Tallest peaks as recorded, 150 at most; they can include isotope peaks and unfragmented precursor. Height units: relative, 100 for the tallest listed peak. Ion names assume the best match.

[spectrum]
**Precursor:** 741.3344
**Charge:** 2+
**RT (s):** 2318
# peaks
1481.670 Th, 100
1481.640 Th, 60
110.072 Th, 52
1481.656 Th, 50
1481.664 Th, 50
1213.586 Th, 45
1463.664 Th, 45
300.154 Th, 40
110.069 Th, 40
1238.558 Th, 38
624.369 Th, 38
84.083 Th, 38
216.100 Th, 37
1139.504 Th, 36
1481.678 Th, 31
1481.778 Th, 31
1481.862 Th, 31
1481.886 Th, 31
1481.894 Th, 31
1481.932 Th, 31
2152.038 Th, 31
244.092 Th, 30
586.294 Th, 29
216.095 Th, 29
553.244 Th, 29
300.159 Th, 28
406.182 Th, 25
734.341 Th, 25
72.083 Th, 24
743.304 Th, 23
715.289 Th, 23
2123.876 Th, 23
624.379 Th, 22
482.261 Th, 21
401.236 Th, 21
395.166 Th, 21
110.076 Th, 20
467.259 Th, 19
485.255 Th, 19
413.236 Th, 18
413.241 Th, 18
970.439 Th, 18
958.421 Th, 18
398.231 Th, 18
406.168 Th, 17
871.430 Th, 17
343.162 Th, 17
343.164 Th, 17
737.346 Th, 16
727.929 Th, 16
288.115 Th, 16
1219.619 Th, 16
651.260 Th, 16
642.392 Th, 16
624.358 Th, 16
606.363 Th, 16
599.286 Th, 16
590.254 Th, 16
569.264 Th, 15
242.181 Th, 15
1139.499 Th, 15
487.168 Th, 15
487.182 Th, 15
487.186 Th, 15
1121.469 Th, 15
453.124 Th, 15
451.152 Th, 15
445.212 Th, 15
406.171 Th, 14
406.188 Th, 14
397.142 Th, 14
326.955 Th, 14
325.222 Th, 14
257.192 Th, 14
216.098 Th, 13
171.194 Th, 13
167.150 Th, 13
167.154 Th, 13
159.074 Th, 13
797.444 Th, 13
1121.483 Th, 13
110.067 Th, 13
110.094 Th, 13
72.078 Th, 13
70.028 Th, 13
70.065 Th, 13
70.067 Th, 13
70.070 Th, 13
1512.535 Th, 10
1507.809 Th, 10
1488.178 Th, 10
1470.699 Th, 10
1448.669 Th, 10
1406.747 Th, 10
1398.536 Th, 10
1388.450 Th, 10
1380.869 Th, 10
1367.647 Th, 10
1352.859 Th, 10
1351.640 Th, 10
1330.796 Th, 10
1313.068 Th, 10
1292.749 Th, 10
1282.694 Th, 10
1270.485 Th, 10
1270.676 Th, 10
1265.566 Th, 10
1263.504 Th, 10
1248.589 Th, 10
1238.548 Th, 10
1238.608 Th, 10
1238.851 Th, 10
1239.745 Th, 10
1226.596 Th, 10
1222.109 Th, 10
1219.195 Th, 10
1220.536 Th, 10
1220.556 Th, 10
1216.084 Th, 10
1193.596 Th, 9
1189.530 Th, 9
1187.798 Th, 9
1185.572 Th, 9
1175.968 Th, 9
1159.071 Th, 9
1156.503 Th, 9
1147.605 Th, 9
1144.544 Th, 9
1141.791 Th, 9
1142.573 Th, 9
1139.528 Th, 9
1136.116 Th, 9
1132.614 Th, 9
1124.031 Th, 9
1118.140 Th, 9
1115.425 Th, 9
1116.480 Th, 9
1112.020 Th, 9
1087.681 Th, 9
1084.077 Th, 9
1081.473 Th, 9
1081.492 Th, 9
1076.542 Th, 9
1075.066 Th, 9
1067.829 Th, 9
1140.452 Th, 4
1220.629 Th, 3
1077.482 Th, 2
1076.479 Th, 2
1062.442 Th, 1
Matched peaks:
* 406.171 = y3
* 553.244 = y4
* 1139.499 = y9
* 1238.558 = y10
* 244.092 = b2
* 343.162 = b3
* 586.294 = b5
* 1076.479 = b9
* 1121.483 = y9-18
* 1220.556 = y10-18
* 569.264 = b5-17
* 216.098 = a2
* 1481.656 = p
* 72.083 = immonium V
* 110.072 = immonium H
* 1077.482 = b9 isotope
Peptide: NEVKDDDLFHSY (probable, 90%)
Modifications: none
Chemical formula: C65H92N16O24
Explained intensity: 14%
Backbone bonds with an ion: 5 of 11
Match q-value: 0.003
Source protein: F-box only protein 22 (FBXO22, Q8NEZ5)
Organism: Homo sapiens
Measured neutral mass: 1480.654 Da

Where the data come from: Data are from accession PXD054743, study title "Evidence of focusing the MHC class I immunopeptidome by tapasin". The sample was taken from Homo sapiens. Sample conditions: strain: LCL 721.220; material: B-lymphoblast cell line; genotype: HLA-B*44:02 with tapasin; extract: MHC class I immunoaffinity purified peptides, acid eluted; fraction: 6. Protease: none. Instrument = TripleTOF 5600.